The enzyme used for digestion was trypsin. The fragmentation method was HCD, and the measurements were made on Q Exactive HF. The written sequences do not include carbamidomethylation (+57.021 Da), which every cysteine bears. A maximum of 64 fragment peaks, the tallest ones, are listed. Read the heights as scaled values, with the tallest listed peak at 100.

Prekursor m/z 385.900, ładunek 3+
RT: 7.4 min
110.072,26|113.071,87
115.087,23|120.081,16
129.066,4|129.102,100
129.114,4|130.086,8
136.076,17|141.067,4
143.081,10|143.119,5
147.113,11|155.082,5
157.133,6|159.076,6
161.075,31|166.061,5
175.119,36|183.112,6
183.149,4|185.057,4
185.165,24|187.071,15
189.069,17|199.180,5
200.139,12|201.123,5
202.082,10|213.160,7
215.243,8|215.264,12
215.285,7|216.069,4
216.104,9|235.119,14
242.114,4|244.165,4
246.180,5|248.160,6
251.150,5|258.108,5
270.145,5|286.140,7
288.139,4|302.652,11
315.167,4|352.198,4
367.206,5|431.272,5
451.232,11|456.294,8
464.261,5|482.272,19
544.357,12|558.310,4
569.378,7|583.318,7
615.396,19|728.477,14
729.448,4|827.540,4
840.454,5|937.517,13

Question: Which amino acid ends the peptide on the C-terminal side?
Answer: Arginine, R.

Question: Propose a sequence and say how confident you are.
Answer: AAGEVLALQKR
Probability: 0.99

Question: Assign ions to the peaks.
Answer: 175.119 y_1; 431.272 y_3; 544.357 y_4; 615.396 y_5; 728.477 y_6; 827.540 y_7; 143.081 b_2; 115.087 a_2; 129.114 immonium R

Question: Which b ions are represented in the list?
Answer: b2.

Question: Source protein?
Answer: Glucose-6-phosphate isomerase (LOC100828035, I1IQV5), residues 540 to 550.